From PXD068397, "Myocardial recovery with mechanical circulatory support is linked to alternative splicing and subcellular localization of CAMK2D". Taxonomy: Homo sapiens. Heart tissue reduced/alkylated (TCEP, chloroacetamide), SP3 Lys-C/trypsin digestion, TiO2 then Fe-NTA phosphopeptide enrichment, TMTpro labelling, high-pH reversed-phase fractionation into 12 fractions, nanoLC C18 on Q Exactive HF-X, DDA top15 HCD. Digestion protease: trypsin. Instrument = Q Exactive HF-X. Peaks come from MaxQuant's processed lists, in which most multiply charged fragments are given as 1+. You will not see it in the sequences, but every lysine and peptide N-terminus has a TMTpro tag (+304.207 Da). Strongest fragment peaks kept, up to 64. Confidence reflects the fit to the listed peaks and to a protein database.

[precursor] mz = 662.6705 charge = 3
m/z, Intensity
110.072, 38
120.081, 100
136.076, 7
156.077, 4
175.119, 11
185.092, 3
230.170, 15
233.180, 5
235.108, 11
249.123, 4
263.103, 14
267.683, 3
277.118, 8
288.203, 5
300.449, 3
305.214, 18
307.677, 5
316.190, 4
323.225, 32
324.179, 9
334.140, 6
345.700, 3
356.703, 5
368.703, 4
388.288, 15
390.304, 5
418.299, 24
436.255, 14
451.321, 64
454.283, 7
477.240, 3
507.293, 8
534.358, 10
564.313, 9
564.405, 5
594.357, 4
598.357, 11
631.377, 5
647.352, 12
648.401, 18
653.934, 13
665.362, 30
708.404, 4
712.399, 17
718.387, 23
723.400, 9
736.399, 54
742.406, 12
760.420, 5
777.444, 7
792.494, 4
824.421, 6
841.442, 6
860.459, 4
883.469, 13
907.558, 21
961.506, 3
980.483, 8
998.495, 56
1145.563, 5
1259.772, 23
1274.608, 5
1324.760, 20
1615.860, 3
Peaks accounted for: imm F = 120.081, y1 = 451.321, b7 = 998.495, b5 = 736.399, b4 = 665.362, b5-H2O = 718.387, y3-CH4SO = 648.401, tag ion = 305.214, y3 = 712.399, b1 = 436.255, int FD = 263.103, b6 = 883.469, b4-H2O = 647.352, int FD-CO = 235.108, y2 = 598.357, y2-CH4SO = 534.358, b3 = 564.313, b2 = 507.293, int FE = 277.118, b7-H2O = 980.483, y4-CH4SO = 777.444, y4 = 841.442, int AFD = 334.140, y4-NH3 = 824.421, y3++ = 356.703, b9 = 1274.608, b8 = 1145.563, int FE-CO = 249.123, a5 = 708.404
First choice: MAGTAFDFENM[Oxidation]K, confident
PTMs: oxidation on M11
Calculated mass: 1984.9884 Da
Mass error: +0.7 ppm
Explained intensity: 62%
Bonds covered: 11 of 11
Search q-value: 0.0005
Organism: Homo sapiens
Measured neutral mass: 1984.990 Da
Residues whose order the peaks leave open: none